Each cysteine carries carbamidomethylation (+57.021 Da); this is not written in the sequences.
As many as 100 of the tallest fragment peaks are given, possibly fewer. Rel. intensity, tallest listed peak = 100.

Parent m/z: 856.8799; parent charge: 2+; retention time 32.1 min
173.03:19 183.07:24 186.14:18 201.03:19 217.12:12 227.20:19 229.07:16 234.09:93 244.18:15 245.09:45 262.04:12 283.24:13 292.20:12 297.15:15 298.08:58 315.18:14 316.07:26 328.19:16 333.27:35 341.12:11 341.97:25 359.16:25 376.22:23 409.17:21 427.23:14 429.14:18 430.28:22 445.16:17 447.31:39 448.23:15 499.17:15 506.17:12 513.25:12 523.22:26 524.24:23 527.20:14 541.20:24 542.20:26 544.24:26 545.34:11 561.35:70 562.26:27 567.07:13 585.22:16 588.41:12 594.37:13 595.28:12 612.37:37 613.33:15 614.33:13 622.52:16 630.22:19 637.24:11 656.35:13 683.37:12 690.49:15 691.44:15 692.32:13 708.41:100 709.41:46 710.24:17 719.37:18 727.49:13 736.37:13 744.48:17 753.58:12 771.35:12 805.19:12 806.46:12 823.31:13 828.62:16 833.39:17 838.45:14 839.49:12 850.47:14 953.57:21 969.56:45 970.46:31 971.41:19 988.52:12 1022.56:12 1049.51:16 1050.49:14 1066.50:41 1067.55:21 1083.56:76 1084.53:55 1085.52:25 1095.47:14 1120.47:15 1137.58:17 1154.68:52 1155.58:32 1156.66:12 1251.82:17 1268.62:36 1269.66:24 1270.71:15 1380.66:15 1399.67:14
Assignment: EADENANNFFNNVSK
Estimated confidence: high
Mods: none
Elemental formula: C72H105N21O28
Monoisotopic mass: 1711.7438 Da
Error: +0.8 ppm
Backbone bonds with an ion: 11 of 14
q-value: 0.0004
Observed mass: 1711.745 Da
Order not fixed by the main ion series: E1-A2, N8-F9, S14-K15
Labelled peaks:
183.07 → b2-H2O+
201.03 → b2+
217.12 → y2-NH3+
234.09 → y2+
298.08 → b3-H2O+
316.07 → b3+
333.27 → y3+
427.23 → b4-H2O+
430.28 → y4-NH3+
445.16 → b4+
447.31 → y4+
448.23 → y4+ M+1
541.20 → b5-H2O+
542.20 → b5-NH3+
561.35 → y5+
562.26 → y5+ M+1
630.22 → b6+
708.41 → y6+
709.41 → y6+ M+1
838.45 → y7-NH3+
969.56 → y8+
970.46 → y8+ M+1
1066.50 → y9-NH3+
1067.55 → y9-NH3+ M+1
1083.56 → y9+
1084.53 → y9+ M+1
1137.58 → y10-NH3+
1154.68 → y10+
1155.58 → y10+ M+1
1268.62 → y11+
1269.66 → y11+ M+1
1380.66 → b12+ or y12-NH3+

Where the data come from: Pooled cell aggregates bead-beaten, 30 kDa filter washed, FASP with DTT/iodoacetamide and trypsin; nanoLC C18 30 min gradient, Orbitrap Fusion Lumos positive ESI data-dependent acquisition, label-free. Recorded for this sample: organism: enrichment culture (Acetobacterium wieringae and Comamonas sp.); material: cells; medium: H2/bicarbonate minimal medium; treatment: isoprene; time: 10 days. Enzyme: trypsin. MS instrument: Orbitrap Fusion Lumos | fragmentation: HCD. The fragment scans are low resolution (about ±0.5 m/z).